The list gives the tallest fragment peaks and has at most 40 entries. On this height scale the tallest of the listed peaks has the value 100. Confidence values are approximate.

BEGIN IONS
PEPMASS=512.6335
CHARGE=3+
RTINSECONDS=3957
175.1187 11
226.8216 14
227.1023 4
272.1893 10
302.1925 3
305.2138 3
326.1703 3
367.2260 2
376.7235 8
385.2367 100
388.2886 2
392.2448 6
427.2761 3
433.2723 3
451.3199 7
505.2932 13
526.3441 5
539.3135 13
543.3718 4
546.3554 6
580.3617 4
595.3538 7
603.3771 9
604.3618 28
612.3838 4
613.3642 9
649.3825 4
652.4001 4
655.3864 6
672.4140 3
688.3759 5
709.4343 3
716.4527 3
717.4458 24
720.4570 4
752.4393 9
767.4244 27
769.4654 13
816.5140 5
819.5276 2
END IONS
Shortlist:
1. (tmtpro)-SFIDPEVLRR (confidence 99%)
Calculated monoisotopic mass: 1534.8792 Da
Precursor mass error: -0.4 ppm
Matched intensity: 61%
Bond coverage: 7 of 9
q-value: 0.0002
Measured neutral mass: 1534.879 Da
Annotation: 175.1187 y1 | 227.1023 int. PE | 272.1893 y4(2+) | 305.2138 tag ion | 326.1703 int. IDP | 376.7235 y6-17(2+) | 385.2367 y6(2+) | 392.2448 b1 | 427.2761 y3-17 | 526.3441 y4-17 | 539.3135 b2 | 543.3718 y4 | 595.3538 int. PEVLR | 652.4001 b3 | 655.3864 y5-17 | 672.4140 y5 | 752.4393 y6-17 | 767.4244 b4 | 769.4654 y6

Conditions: Digestion: trypsin. The spectra were recorded on Orbitrap Fusion Lumos.